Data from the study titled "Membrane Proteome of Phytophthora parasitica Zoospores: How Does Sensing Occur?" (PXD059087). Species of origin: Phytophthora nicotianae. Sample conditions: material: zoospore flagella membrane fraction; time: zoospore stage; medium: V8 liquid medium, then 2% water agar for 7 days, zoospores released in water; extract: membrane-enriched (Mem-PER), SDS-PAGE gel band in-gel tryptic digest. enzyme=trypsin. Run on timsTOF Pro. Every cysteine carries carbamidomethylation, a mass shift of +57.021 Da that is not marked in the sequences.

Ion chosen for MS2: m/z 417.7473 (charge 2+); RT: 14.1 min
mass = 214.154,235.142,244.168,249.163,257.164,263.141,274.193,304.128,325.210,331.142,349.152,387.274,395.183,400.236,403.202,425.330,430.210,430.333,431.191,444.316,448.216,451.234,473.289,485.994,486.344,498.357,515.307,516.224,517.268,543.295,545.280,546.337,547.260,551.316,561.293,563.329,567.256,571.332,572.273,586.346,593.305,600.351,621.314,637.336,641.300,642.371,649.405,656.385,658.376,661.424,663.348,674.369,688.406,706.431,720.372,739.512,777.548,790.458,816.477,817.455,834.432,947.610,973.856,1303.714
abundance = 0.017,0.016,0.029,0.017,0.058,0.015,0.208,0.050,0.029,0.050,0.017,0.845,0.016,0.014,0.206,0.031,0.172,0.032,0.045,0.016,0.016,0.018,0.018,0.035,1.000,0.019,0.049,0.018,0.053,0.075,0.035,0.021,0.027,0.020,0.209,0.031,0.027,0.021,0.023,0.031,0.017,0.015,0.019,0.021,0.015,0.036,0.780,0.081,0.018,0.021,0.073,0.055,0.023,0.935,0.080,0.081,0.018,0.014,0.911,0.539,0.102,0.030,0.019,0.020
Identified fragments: 257.164: y2-NH3; 263.141: YV internal; 274.193: y2; 325.210: y5^2+; 331.142: b3-H2O; 349.152: b3; 387.274: y3; 430.210: b4-H2O; 431.191: b4-NH3; 448.216: b4; 486.344: y4; 543.295: b5-H2O; 561.293: b5; 642.371: b6-H2O; 649.405: y5; 706.431: y6
Suggested sequence: QGYVIVR (very strong, 99%)
Formula: C38H63N11O10
Monoisotopic mass: 833.4759 Da
Error: +4.9 ppm
Cleavages seen: 5 of 6
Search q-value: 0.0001